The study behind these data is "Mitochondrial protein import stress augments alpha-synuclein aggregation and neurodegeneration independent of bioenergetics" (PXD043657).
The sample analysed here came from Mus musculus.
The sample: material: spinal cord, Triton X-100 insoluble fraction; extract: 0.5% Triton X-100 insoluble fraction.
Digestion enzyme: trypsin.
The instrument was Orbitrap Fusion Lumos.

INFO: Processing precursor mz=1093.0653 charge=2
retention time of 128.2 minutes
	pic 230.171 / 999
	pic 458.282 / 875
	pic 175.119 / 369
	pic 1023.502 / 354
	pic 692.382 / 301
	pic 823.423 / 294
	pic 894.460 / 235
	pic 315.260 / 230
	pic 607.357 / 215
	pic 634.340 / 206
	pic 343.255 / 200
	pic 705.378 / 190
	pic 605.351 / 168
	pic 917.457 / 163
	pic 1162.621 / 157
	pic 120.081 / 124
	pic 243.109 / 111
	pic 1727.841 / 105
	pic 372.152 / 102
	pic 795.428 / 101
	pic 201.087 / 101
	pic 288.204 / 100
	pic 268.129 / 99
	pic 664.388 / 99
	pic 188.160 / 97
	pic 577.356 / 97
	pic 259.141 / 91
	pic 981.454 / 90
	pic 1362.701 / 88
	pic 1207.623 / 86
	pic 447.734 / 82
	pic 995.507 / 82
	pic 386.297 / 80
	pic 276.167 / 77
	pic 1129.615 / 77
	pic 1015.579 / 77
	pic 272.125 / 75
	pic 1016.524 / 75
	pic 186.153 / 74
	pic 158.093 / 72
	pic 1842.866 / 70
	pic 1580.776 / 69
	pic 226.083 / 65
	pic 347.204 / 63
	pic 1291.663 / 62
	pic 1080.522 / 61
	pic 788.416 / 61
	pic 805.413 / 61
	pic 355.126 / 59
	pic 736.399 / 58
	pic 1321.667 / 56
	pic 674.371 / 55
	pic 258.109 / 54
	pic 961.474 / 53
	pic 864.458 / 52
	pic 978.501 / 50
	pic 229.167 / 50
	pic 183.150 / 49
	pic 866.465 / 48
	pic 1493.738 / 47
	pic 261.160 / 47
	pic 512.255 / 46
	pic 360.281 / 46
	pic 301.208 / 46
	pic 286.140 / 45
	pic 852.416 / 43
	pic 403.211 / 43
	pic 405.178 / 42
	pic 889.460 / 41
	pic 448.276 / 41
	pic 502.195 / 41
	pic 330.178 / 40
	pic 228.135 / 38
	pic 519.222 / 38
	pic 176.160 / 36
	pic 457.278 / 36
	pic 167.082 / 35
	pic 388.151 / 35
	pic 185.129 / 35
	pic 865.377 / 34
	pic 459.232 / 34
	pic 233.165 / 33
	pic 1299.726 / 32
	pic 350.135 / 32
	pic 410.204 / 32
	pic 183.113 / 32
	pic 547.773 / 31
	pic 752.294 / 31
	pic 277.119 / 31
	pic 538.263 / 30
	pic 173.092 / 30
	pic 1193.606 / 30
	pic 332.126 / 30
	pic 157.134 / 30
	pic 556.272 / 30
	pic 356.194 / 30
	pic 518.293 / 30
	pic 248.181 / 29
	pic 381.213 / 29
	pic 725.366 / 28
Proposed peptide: (+229.16)-LDFSMAEALNQEFLATR
Probability correct: 99%
Mods: a TMT 6/10/11-plex tag on the N-terminus
Molecular formula: C94[13C]4H154N23[15N]O30S
Calculated mass: 2184.1088 Da
Mass error: +3.3 ppm
Backbone bonds with an ion: 14 of 16
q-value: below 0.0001
Taxon: Mus musculus
Measured neutral mass: 2184.116 Da
Residues whose order the peaks leave open: A8-L9, F13-L14
Peak annotations: 120.081 [immonium F] | 157.134 [internal AL-CO] | 158.093 [y1-NH3+] | 173.092 [internal AT] | 175.119 [y1+] | 185.129 [internal AL] | 201.087 [internal AE] | 228.135 [internal LN] | 230.171 [whole tag] | 233.165 [internal FL-CO] | 243.109 [internal NQ] | 258.109 [internal QE] | 259.141 [y2-NH3+] | 261.160 [internal FL] | 272.125 [internal AEA] | 276.167 [y2+] | 277.119 [internal EF] | 315.260 [a1+] | 330.178 [y3-NH3+] | 332.126 [internal MAE] | 343.255 [b1+] | 347.204 [y3+] | 350.135 [internal DFS] | 356.194 [internal LNQ] | 372.152 [internal NQE] | 405.178 [internal QEF] | 458.282 [b2+] | 519.222 [internal NQEF] | 577.356 [a3+] | 605.351 [b3+] | 607.357 [y5+] | 664.388 [a4+] | 674.371 [b4-H2O+] | 692.382 [b4+] | 736.399 [y6+] | 795.428 [a5+] | 805.413 [b5-H2O+] | 823.423 [b5+] | 864.458 [y7+] | 866.465 [a6+] | 894.460 [b6+] | 961.474 [y8-NH3+] | 978.501 [y8+] | 995.507 [a7+] | 1023.502 [b7+] | 1162.621 [y10+] | 1207.623 [b9+] | 1291.663 [y11+] | 1321.667 [b10+] | 1362.701 [y12+] | 1493.738 [y13+] | 1580.776 [y14+] | 1727.841 [y15+] | 1842.866 [y16+]